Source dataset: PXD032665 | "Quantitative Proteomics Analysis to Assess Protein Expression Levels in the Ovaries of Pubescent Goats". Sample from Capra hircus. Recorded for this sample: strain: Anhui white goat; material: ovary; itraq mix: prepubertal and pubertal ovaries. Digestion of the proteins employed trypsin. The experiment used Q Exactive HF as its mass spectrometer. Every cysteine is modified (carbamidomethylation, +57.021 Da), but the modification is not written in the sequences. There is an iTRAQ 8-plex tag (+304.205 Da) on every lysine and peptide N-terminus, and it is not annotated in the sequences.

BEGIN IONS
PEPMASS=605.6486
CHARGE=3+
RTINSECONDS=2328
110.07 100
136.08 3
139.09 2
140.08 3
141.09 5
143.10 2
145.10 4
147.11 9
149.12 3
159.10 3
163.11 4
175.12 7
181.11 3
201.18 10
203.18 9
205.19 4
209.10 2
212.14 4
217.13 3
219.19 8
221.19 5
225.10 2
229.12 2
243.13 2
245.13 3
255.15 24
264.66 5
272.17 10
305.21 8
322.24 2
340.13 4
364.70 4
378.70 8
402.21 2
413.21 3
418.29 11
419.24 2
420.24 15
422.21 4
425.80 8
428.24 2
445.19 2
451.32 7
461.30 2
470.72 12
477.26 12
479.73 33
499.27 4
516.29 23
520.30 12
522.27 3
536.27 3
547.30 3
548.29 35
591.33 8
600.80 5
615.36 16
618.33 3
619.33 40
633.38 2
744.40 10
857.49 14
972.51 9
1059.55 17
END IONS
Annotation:
m/z 175.12: y1 +R
m/z 272.17: y2 +P
m/z 419.24: y3 +F
m/z 516.29: y4 +P
m/z 615.36: y5 +V
m/z 744.40: y6 +E
m/z 857.49: y7 +I
m/z 972.51: y8 +D
m/z 1059.55: y9 +S
m/z 420.24: b1 +D
m/z 477.26: b2 +G
m/z 548.29: b3 +A
m/z 619.33: b4 +A
m/z 378.70: b5²⁺ +H
m/z 422.21: b6²⁺ +S
m/z 479.73: b7²⁺ +D
m/z 536.27: b8²⁺ +I
m/z 600.80: b9²⁺ +E
m/z 255.15: y2-NH3
m/z 402.21: y3-NH3
m/z 499.27: y4-NH3
m/z 413.21: b6-H2O²⁺
m/z 470.72: b7-H2O²⁺
m/z 520.30: a3
m/z 591.33: a4
m/z 181.11: internal AH-CO
m/z 209.10: internal AH
m/z 217.13: internal PF-CO
m/z 225.10: internal HS
m/z 229.12: internal DI
m/z 243.13: internal IE
m/z 245.13: internal PF
m/z 340.13: internal HSD
m/z 445.19: internal SDIE
m/z 110.07: H immonium
ID: DGAAHSDIEVPFPR
Match probability: 99%
Monoisotopic mass: 1813.9266 Da | Backbone bonds with an ion: 13 of 13 | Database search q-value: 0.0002